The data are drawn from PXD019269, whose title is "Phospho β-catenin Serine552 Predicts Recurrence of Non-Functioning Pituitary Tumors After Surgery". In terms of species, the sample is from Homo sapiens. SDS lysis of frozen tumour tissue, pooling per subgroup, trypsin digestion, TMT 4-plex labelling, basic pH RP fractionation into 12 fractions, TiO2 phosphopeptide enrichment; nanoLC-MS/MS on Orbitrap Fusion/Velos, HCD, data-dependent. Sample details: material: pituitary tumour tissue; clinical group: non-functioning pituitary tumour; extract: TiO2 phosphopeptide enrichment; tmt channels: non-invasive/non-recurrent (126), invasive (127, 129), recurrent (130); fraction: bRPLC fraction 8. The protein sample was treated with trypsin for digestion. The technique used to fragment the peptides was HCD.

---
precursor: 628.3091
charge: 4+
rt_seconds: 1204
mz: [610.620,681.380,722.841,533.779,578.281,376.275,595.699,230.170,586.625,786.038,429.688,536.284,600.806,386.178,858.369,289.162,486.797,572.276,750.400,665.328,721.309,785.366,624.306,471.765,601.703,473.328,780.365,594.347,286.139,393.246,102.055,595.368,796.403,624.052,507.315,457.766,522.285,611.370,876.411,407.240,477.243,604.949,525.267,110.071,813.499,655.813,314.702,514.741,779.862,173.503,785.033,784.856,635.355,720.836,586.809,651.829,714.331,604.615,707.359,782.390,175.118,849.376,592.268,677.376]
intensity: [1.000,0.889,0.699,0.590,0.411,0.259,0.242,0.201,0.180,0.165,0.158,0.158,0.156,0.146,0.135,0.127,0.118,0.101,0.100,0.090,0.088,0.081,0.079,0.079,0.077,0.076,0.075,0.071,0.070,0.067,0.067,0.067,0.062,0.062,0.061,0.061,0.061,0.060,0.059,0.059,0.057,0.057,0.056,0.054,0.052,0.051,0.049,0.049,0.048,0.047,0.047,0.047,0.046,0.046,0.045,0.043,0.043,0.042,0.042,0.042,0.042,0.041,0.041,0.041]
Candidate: (+229.16)-RLEGQEEEEDNRDSSMK(+229.16) (confidence 99%)
Mods: a TMT 6/10/11-plex tag on the N-terminus and a TMT 6/10/11-plex tag on K17
Calculated monoisotopic mass: 2509.2120 Da
Precursor mass error: -1.9 ppm
Share of listed intensity explained: 64%
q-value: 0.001
Protein match: Chromogranin-A (CHGA, P10645)
Location: 357-373
Annotation: 102.055 [imm(E)]; 230.170 [intact tag]; 289.162 [y3-NH3²⁺]; 314.702 [b3²⁺]; 376.275 [y1]; 386.178 [int. DNR]; 407.240 [b5²⁺]; 471.765 [b6²⁺]; 507.315 [y2]; 525.267 [y7-NH3²⁺]; 533.779 [y7²⁺]; 536.284 [b7²⁺]; 572.276 [b12³⁺]; 594.347 [y3]; 600.806 [b8²⁺]; 610.620 [b13³⁺]; 611.370 [b3-NH3]; 624.052 [precursor-NH3⁴⁺]; 624.306 [precursor-NH3⁴⁺ iso1]; 655.813 [y9²⁺]; 665.328 [b9²⁺]; 681.380 [y4]; 714.331 [b10-NH3²⁺]; 722.841 [b10²⁺]; 779.862 [b11²⁺]; 780.365 [b11²⁺ iso1]; 784.856 [y11²⁺]; 796.403 [y5]; 849.376 [y12²⁺]